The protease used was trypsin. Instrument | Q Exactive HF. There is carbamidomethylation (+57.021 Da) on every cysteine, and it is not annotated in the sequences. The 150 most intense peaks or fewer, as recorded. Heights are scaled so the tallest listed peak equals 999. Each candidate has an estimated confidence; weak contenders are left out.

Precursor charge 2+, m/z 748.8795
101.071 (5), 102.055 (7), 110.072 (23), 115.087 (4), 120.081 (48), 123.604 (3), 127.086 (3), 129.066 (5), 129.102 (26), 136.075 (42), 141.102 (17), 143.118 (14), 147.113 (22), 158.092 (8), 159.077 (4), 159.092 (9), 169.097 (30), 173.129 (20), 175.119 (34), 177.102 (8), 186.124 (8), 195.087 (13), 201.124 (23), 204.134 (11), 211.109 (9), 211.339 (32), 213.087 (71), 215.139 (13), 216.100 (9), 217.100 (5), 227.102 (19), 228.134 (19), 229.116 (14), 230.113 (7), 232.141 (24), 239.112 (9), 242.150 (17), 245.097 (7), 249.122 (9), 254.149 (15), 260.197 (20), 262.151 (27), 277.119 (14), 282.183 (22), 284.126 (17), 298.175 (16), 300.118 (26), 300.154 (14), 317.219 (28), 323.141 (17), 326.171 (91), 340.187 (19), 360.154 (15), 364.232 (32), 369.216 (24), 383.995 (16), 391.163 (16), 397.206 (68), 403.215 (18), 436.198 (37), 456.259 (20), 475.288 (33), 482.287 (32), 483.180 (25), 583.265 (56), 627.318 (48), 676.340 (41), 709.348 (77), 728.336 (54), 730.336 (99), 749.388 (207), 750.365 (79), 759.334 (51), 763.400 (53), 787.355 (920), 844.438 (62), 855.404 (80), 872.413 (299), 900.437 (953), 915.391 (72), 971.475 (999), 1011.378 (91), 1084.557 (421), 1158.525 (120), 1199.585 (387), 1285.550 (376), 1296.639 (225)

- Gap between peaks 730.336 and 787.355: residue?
  The step is 57.019; glycine (G) has residue mass 57.021 and matches it.

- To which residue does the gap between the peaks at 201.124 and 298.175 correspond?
  Peak-to-peak difference 97.051; matches proline (P), residue mass 97.053.

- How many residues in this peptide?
  Peptide length = 13 residues.

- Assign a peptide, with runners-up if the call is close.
  ISPDLALGFFTCR, 99%

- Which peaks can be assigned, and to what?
  971.475 is y8+, 900.437 is y7+, 787.355 is y6+, 1084.557 is y9+, 1199.585 is y10+, 1296.639 is y11+, 730.336 is y5+, 326.171 is internal-PDL, 213.087 is internal-PD, 397.206 is internal-PDLA, 583.265 is y4+, 120.081 is imm. F, 436.198 is y3+, 175.119 is y1+, 300.118 is internal-SPD, 201.124 is b2+, 173.129 is a2+, 242.150 is internal-ALG, 298.175 is b3+, 229.116 is internal-DL, 300.154 is internal-DLA, 249.122 is internal-FT, 158.092 is y1-NH3+

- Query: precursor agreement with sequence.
  Error -3.3 ppm vs. calculated m/z 748.8819.